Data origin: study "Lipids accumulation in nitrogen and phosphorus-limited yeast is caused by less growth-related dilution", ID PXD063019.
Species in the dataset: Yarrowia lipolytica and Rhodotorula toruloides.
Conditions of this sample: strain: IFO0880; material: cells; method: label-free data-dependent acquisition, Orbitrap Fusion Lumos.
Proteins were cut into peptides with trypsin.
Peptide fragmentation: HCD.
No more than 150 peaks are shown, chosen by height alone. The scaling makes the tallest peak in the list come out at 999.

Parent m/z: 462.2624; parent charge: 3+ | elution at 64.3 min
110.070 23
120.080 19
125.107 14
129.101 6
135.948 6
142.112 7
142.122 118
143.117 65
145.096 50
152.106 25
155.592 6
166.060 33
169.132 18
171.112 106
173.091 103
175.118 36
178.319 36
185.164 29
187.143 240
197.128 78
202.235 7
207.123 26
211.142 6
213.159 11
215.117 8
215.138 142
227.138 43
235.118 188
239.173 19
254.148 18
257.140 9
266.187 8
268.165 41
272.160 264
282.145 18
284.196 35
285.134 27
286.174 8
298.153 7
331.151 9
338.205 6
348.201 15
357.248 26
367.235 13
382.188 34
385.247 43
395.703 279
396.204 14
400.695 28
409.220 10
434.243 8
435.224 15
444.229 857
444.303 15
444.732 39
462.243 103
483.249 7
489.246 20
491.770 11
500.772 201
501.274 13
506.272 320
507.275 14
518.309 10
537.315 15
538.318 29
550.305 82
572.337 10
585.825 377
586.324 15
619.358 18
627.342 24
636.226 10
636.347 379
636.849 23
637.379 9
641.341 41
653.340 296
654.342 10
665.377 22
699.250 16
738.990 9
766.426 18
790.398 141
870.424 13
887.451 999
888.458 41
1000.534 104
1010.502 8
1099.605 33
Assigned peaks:
- 175.118: y1 +R
- 409.220: y3 +YA
- 506.272: y4 +P
- 653.340: y5 +F
- 790.398: y6 +H
- 395.703: y6(2+)
- 887.451: y7 +P
- 444.229: y7(2+)
- 1000.534: y8 +L
- 500.772: y8(2+)
- 1099.605: y9 +V
- 550.305: y9(2+)
- 585.825: y10(2+) +A
- 636.347: y11(2+) +T
- 215.138: b2 +IT
- 286.174: b3 +A
- 385.247: b4 +V
- 489.246: y4-17
- 870.424: y7-17
- 627.342: y11-18(2+)
- 197.128: b2-18
- 268.165: b3-18
- 367.235: b4-18
- 187.143: a2
- 357.248: a4
- 143.117: internal AV-28
- 145.096: internal TA-28
- 171.112: internal AV
- 173.091: internal TA
- 185.164: internal VL-28
- 207.123: internal PH-28
- 211.142: internal LP
- 213.159: internal VL
- 235.118: internal PH
- 254.148: internal TAV-18
- 257.140: internal HF-28
- 272.160: internal TAV
- 284.196: internal AVL
- 285.134: internal HF
- 348.201: internal LPH
- 382.188: internal PHF
- 110.070: imm. H
- 120.080: imm. F
- 396.204: y6(2+) iso1
- 444.732: y7(2+) iso1
- 501.274: y8(2+) iso1
- 507.275: y4 iso1
- 586.324: y10(2+) iso1
- 636.849: y11(2+) iso1
- 654.342: y5 iso1
- 888.458: y7 iso1
Proposed peptide: ITAVLPHFPYAR (confident)
Monoisotopic mass: 1383.7663 Da; Share of listed intensity explained: 88%; Bond coverage: 10 of 11; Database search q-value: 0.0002; Order taken from the database: Y10-A11